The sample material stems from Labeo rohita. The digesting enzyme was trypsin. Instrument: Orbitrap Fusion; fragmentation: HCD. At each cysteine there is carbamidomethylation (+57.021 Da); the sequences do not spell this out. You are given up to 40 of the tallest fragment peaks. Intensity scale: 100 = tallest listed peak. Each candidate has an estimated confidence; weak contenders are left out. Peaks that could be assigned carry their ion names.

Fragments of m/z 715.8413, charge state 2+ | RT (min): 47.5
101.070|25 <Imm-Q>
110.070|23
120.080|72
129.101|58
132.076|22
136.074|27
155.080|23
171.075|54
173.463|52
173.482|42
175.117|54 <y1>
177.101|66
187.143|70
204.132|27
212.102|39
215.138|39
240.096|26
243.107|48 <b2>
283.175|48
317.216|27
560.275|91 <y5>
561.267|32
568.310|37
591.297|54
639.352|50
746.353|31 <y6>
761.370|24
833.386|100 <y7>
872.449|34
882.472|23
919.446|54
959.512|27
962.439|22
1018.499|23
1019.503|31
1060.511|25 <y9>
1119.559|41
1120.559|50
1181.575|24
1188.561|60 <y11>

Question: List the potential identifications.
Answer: NQGANISWPSSNR
Confidence: 0.99

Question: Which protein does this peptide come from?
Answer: CYRIA/CYRIB Rac1 binding domain-containing protein (H4Q32_012237, A0ABQ8MLE0), residues 755 to 767.

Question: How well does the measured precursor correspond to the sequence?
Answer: Expected m/z 715.8422; deviation -1.3 ppm.

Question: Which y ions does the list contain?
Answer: y1, y5, y6, y7, y9 and y11.

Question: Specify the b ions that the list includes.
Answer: b2.